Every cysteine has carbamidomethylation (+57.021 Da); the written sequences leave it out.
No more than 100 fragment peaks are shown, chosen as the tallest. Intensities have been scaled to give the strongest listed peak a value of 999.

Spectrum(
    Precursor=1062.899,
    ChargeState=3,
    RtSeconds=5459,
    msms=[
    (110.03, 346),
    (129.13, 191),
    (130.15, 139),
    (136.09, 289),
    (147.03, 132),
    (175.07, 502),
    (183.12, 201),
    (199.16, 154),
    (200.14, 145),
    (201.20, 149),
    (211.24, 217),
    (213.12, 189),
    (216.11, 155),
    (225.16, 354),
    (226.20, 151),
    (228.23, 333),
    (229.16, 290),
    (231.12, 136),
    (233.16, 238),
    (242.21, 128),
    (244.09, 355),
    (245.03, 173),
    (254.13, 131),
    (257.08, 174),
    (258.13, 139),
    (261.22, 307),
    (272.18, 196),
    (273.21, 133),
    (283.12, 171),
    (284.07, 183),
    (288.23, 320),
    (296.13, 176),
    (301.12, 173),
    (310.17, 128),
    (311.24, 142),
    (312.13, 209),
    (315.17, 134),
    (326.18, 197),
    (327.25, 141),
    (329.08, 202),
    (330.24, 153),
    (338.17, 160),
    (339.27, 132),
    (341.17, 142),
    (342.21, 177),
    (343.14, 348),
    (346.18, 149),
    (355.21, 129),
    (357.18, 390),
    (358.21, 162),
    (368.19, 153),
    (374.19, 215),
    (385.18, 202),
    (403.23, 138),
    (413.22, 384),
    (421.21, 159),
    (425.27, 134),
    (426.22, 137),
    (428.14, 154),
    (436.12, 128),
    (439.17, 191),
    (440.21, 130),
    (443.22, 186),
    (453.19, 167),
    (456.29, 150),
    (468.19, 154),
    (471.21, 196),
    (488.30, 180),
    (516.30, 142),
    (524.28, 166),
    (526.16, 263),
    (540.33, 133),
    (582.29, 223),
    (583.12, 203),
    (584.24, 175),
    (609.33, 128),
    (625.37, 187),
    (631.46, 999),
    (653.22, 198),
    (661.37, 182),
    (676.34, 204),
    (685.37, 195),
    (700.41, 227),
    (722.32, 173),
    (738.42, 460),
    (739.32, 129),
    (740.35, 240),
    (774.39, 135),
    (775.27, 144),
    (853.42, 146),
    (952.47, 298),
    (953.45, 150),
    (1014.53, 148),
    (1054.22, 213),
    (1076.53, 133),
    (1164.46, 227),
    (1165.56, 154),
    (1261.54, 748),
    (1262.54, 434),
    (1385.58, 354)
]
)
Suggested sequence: VQDAGLSQISVTNSAINNLPPDVDLVITHR (strong, 90%)
Modifications: none
Chemical formula: C137H228N40O47
Explained intensity: 33%
Cleavages seen: 13 of 29
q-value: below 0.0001
Observed mass: 3185.675 Da
Order not fixed by the main ion series: V1-Q2, A4-G5, L6-L19, P21-D22
Peaks accounted for:
immonium H: 110.03
y1: 175.07
b2: 228.23
y2: 312.13
a3: 315.17
b3: 343.14
y3: 413.22
a5: 443.22
b5-H2O: 453.19
b5: 471.21
y4: 526.16
y5: 625.37
y11(2+): 631.46
y6: 738.42
y6 isotope: 739.32
y7: 853.42
y8: 952.47
y8 isotope: 953.45
y10: 1164.46
y10 isotope: 1165.56
y11: 1261.54
y11 isotope: 1262.54

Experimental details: The material is from Salmonella phage SPN3US. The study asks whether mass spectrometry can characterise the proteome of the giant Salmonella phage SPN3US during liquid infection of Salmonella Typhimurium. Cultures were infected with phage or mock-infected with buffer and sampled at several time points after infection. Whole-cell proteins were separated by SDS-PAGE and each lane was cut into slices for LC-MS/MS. Recorded for this sample: material: cells; medium: M9CA medium with glucose. Enzyme used for proteolysis: trypsin. Data were collected on Orbitrap Fusion Lumos. Fragment masses are of low resolution, good to about 0.5 m/z.